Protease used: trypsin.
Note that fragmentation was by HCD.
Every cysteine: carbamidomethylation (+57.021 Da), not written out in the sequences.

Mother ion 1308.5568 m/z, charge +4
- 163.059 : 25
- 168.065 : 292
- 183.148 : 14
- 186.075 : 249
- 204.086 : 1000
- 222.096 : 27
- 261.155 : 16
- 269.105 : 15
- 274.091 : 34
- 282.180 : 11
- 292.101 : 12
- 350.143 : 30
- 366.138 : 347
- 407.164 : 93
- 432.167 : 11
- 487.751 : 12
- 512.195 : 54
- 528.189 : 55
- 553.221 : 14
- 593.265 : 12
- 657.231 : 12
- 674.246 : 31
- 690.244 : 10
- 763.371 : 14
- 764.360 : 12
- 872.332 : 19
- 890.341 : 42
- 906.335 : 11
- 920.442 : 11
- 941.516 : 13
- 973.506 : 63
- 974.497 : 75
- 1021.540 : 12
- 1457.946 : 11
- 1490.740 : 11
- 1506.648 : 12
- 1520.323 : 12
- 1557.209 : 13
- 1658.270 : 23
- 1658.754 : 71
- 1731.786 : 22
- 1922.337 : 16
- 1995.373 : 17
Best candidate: no peptide assigned